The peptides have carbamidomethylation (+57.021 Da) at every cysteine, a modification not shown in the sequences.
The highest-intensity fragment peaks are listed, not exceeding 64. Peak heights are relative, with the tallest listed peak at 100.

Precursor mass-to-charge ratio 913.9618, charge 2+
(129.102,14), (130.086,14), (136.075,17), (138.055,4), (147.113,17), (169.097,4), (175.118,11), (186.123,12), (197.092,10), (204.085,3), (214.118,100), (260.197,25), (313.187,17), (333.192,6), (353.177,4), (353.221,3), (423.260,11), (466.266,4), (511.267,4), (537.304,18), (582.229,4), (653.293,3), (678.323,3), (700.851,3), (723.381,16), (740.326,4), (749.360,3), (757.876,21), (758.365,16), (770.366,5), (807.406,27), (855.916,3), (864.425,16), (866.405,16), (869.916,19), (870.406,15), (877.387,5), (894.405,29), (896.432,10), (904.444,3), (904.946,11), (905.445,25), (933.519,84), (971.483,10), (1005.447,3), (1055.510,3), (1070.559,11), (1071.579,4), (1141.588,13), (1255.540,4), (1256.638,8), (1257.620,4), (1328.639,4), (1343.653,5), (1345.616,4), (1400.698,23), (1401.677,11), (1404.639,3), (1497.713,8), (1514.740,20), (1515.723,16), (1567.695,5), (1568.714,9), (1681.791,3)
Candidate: VNVNGSDAHPLWNYLK [99%]
Mods: none
Molecular formula: C83H123N23O24
Calculated monoisotopic mass: 1825.9111 Da
Precursor mass error: -1.1 ppm
Explained intensity: 72%
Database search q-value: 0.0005
Protein's organism: Psylliodes chrysocephalus
Observed mass: 1825.909 Da
Peak annotations:
(129.102,14) (y1-H2O), (130.086,14) (y1-NH3), (136.075,17) (imm(Y)), (138.055,4) (unknown), (147.113,17) (y1), (169.097,4) (unknown), (175.118,11) (unknown), (186.123,12) (a2), (197.092,10) (b2-NH3), (204.085,3) (unknown), (214.118,100) (b2), (260.197,25) (y2), (313.187,17) (b3), (333.192,6) (unknown), (353.177,4) (unknown), (353.221,3) (unknown), (423.260,11) (y3), (466.266,4) (unknown), (511.267,4) (int PLWN), (537.304,18) (y4), (582.229,4) (unknown), (653.293,3) (unknown), (678.323,3) (unknown), (700.851,3) (y12^2), (723.381,16) (y5), (740.326,4) (b8-NH3), (749.360,3) (y13-NH3^2), (757.876,21) (y13^2), (758.365,16) (unknown), (770.366,5) (unknown), (807.406,27) (y14^2), (855.916,3) (y15-NH3^2), (864.425,16) (y15^2), (866.405,16) (a9), (869.916,19) (unknown), (870.406,15) (unknown), (877.387,5) (b9-NH3), (894.405,29) (b9), (896.432,10) (unknown), (904.444,3) (unknown), (904.946,11) (parent-H2O^2), (905.445,25) (parent-NH3^2), (933.519,84) (y7), (971.483,10) (unknown), (1005.447,3) (unknown), (1055.510,3) (unknown), (1070.559,11) (unknown), (1071.579,4) (unknown), (1141.588,13) (unknown), (1255.540,4) (unknown), (1256.638,8) (y10), (1257.620,4) (unknown), (1328.639,4) (unknown), (1343.653,5) (unknown), (1345.616,4) (unknown), (1400.698,23) (y12), (1401.677,11) (unknown), (1404.639,3) (unknown), (1497.713,8) (y13-NH3), (1514.740,20) (y13), (1515.723,16) (unknown), (1567.695,5) (unknown), (1568.714,9) (unknown), (1681.791,3) (unknown)

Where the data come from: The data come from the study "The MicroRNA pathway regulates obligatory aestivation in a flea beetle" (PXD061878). Sample source (organism): Psylliodes chrysocephalus. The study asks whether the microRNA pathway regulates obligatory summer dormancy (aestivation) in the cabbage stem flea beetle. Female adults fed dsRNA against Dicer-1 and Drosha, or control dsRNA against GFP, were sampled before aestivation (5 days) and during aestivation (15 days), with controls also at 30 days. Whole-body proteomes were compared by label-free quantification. Peptides were generated by digestion with trypsin. Note that the data were acquired on Q Exactive with HCD fragmentation.